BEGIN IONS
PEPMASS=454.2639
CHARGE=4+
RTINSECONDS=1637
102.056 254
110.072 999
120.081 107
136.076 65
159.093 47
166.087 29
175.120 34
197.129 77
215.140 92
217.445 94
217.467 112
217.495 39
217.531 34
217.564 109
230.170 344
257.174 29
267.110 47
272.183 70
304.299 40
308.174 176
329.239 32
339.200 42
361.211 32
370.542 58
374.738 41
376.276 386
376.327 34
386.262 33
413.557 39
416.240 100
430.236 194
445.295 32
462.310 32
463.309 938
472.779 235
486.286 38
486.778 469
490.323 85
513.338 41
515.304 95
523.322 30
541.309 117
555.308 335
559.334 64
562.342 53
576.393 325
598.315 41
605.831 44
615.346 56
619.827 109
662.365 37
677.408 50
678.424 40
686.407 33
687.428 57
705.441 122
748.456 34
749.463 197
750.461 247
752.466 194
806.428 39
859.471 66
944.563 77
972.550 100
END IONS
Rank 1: [TMT6plex]-NRDPFIHEISK[TMT6plex]
P(correct): 99%
Also possible: nothing close
Mods: a TMT 6/10/11-plex tag on the N-terminus and a TMT 6/10/11-plex tag on K11
Formula: C76[13C]8H134N20[15N]2O22
Error: +0.7 ppm
Share of listed intensity explained: 64%
Backbone bonds with an ion: 7 of 10
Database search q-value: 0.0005
Protein: G-protein coupled receptor-associated sorting protein 1 (Gprasp1, Q920R4)
Residues: 1115-1125
Neutral mass: 1813.026 Da
Residues the ladder does not order: N1-D3, P4-F5
Fragment matches:
376.276,y1
463.309,y2
576.393,y3
705.441,y4
615.346,b3
308.174,b3 2+
859.471,b5
430.236,b5 2+
972.550,b6
486.778,b6 2+
555.308,b7 2+
370.542,b7 3+
619.827,b8 2+
413.557,b8 3+
445.295,y2-H2O
687.428,y4-H2O
598.315,b3-NH3
267.110,int(HE)
102.056,immonium E
110.072,immonium H
120.081,immonium F
230.170,intact tag

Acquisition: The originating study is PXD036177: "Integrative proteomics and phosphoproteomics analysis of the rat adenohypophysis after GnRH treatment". Species: Rattus norvegicus. Recorded for this sample: material: adenohypophysis; multiplexed conditions: negative control and GnRH (gonadorelin) treated. The sample was digested using trypsin. Acquisition: HCD on Q Exactive HF.